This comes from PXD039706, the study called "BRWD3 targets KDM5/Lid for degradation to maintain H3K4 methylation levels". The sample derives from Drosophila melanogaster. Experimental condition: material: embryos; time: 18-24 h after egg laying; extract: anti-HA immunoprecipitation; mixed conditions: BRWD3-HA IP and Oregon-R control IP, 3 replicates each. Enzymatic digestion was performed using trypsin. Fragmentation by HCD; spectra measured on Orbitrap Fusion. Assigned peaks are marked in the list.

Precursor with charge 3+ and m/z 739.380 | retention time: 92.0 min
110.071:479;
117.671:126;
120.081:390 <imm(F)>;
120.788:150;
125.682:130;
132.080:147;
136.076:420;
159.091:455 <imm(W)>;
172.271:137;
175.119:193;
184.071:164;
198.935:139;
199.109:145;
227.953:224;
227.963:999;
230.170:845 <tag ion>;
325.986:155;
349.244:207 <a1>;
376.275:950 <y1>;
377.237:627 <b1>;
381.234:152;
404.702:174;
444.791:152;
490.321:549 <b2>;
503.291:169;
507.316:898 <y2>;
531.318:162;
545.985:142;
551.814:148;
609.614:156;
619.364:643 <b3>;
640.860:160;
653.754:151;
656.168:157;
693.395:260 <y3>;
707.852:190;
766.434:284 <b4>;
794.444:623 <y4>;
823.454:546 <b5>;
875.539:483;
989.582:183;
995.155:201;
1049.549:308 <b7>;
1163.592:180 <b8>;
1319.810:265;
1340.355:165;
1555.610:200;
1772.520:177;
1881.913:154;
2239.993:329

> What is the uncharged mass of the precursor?
Evaluating 3 × (m/z − 1.00728) gives 2215.118 Da.

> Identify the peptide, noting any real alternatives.
[+229.1629]-FLEFGPENC[+57.0215]VTWMK[+229.1629] - near certain, 99%

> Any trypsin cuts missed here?
None were missed.

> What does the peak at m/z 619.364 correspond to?
For m/z 619.364, the assignment is b3: the first 3 residues (FLE), charge 1+.